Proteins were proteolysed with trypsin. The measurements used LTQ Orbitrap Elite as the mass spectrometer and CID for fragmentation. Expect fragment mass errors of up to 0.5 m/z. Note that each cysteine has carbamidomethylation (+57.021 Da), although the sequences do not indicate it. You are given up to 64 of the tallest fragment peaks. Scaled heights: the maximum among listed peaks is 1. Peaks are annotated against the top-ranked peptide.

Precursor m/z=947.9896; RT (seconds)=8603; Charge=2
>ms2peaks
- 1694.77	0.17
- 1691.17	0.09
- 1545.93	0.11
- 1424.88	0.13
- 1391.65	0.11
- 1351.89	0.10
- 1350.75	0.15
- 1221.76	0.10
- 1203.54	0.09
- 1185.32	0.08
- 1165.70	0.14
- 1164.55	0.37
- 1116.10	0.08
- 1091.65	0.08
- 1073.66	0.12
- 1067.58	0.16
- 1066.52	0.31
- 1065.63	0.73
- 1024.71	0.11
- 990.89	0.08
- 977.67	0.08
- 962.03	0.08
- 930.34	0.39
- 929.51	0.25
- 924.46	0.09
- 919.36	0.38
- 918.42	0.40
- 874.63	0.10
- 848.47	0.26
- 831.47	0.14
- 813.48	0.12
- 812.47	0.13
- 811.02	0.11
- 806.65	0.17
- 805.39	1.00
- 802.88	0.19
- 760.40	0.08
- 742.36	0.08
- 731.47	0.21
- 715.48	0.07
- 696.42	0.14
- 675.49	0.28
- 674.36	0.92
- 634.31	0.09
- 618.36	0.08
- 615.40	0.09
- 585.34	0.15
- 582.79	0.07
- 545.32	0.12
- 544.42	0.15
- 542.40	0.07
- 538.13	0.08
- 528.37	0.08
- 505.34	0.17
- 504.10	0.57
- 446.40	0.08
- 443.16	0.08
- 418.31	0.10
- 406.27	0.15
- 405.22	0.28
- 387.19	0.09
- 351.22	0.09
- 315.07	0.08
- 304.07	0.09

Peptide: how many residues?
17 residues long.

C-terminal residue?
It is arginine (R).

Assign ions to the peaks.
y_2 +ER (304.07), y_3 +T (405.22), y_4 +V (504.10), y_6 +GL (674.36), y_7 +M (805.39), y_8 +L (918.42), y_9 +F (1065.63), y_10 +V (1164.55), y_10^2+ (582.79), y_12 +GE (1350.75), y_15 +TEN (1694.77), b_7 (731.47), b_9 +VF (977.67), b_11 +LM (1221.76), b_13 +GL (1391.65), y_3-18 (387.19), b_5-17 (528.37), b_6-17 (585.34), b_8-18 (812.47), b_11-18 (1203.54), y_6 M+1 (675.49), y_9 M+1 (1066.52), y_10 M+1 (1165.70), y_12 M+1 (1351.89)

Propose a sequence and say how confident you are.
1. VTTENGEVFLMGLVTER: 0.99

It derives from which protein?
Outer membrane lipoprotein DolP (dolP, P64598), residues 149 to 165.